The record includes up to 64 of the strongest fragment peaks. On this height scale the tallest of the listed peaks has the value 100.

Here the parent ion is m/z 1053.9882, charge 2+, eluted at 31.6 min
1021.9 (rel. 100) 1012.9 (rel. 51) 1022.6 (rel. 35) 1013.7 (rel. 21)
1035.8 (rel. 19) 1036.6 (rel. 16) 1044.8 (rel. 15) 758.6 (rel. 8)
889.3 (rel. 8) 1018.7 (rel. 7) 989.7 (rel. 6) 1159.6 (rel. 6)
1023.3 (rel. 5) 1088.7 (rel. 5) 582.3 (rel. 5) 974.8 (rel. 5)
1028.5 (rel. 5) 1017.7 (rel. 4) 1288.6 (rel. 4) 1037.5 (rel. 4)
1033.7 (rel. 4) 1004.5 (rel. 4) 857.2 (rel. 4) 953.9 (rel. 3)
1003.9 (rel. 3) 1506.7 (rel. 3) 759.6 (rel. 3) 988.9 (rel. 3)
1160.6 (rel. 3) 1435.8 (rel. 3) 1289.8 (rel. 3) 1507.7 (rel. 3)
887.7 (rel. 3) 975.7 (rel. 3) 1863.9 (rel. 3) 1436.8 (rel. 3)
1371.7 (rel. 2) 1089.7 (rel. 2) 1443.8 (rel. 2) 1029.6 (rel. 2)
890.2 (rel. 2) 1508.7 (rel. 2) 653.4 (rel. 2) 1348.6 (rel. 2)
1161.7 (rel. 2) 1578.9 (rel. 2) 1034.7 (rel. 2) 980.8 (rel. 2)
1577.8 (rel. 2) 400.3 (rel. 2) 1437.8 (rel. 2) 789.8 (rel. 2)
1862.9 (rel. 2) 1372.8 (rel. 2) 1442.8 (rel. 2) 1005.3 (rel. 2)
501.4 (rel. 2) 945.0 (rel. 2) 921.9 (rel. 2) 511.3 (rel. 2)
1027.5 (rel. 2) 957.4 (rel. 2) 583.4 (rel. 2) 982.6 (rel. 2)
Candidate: EAEAQAAM[Oxidation]EANSEGSLTRPK as its M+1 isotope
Match probability: 0.50
Other contenders: EAEAQAAM[Oxidation]EAN[Deamidated]SEGSLTRPK (0.35); another sequence or form (0.15)
Organism: Mus musculus
Fragment matches (first sequence): {"prec-H2O++": 1044.8, "y7+": 758.6, "y17++": 889.3, "b10+": 1018.7, "y11+": 1159.6, "y10+": 1088.7, "b6-H2O+": 582.3, "y9+": 974.8, "y12+": 1288.6, "y14+": 1506.7, "y7+ 13C": 759.6, "y11+ 13C": 1160.6, "y13+": 1435.8, "y12+ 13C": 1289.8, "y14+ 13C": 1507.7, "y8+": 887.7, "y9+ 13C": 975.7, "y13+ 13C": 1436.8, "y10+ 13C": 1089.7, "b7-H2O+": 653.4, "y3+": 400.3, "b18+": 1862.9}

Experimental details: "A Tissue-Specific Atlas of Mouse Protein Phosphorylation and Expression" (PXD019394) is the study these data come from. Material from Mus musculus was analysed. The sample: run type: fraction series; material: brain; extract: whole proteome, in-gel tryptic digest; fraction: 11. Digestion was done with trypsin. Tandem mass spectra were obtained on LTQ Orbitrap by means of CID fragmentation. Fragment m/z values are accurate only to about 0.5.